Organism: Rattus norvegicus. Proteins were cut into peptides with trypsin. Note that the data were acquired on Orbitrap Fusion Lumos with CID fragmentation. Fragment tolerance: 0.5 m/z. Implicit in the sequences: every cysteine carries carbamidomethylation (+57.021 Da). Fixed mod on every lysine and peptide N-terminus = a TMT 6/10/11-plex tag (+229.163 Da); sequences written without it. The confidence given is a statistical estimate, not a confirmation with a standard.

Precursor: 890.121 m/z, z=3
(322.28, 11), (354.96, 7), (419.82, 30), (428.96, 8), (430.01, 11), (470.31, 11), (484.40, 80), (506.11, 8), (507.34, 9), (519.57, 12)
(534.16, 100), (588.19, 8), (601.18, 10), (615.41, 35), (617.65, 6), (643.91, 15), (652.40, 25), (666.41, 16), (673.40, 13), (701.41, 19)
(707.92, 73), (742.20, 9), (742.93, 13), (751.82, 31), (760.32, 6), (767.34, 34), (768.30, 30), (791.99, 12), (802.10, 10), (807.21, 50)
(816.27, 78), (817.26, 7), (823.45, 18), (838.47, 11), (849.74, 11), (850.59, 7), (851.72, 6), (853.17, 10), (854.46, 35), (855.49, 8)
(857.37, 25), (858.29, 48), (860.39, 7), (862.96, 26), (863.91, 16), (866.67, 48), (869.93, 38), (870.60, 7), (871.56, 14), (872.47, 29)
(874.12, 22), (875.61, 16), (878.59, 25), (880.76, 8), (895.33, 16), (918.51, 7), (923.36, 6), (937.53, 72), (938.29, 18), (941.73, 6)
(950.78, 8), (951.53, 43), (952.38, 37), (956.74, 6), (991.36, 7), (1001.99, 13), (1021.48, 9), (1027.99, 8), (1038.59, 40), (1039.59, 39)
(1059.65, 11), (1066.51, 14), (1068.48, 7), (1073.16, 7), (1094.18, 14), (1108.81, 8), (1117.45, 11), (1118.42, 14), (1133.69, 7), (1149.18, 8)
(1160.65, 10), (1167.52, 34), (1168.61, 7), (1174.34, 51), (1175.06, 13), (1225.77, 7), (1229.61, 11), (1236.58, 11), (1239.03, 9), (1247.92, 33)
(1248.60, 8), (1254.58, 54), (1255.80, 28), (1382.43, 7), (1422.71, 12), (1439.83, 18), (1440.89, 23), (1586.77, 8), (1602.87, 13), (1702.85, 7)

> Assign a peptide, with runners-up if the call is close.
1) TGLSIHEVYGQSETGITCAIFR | confident

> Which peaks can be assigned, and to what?
| m/z | ion |
|---|---|
| 534.16 | b8++ |
| 484.40 | b7++ |
| 816.27 | b13++ |
| 707.92 | b11++ |
| 937.53 | y8 |
| 1254.58 | y11 |
| 1174.34 | b20++ |
| 866.67 | b14++ |
| 951.53 | b16++ |
| 1038.59 | y9 |
| 615.41 | b9++ |
| 767.34 | y6 |
| 1167.52 | y10 |
| 1247.92 | b21++ |
| 751.82 | b12++ |
| 419.82 | b6++ |
| 857.37 | b14-H2O++ |
| 701.41 | b5 |
| 666.41 | y5 |
| 895.33 | b15++ |
| 643.91 | b10++ |
| 1066.51 | b8 |
| 1001.99 | b17++ |
| 1602.87 | y14 |
| 673.40 | a5 |
| 322.28 | y2 |
| 838.47 | b6 |
| 1236.58 | y11-H2O |
| 1117.45 | b19++ |
| 1229.61 | b9 |
| 802.10 | y14++ |
| 1160.65 | y21-H2O++ |
| 1021.48 | y9-NH3 |
| 588.19 | b4 |
| 1168.61 | y10 iso1 |
| 1073.16 | b18-H2O++ |